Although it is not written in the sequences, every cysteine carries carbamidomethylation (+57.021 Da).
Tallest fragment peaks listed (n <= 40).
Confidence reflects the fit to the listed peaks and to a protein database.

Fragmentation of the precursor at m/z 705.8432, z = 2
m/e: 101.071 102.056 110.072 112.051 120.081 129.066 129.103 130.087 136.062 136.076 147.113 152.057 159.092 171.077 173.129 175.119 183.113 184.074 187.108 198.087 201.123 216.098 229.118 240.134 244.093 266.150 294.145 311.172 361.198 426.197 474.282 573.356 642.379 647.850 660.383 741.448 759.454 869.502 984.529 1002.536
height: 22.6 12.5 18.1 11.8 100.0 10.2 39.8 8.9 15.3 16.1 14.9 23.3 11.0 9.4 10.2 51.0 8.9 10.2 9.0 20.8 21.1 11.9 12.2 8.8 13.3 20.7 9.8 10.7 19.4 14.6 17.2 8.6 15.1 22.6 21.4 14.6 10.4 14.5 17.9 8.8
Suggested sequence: QS(ph)IDQVSVLWR, 65%; alternatively QSIDQVS(ph)VLWR, 35%
Protein: Vacuolar amino acid transporter 1 (NCU06231, Q7SBS4) | Taxon: Neurospora crassa
Matched peaks for the first candidate:
y1 175.119
y2 361.198
y3 474.282
y4 573.356
y5 660.383
y6 759.454
y8 1002.536
y5-H2O 642.379
y6-H2O 741.448
y7-H2O 869.502
y8-H2O 984.529
b2-H3PO4 198.087
b3-H3PO4 311.172
b4-H3PO4 426.197
a1 101.071
W immonium 159.092

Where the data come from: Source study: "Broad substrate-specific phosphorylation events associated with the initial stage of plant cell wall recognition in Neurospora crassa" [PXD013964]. Organism(s): Neurospora crassa. Digestion enzyme: trypsin. Mass spectrometer used: Q Exactive.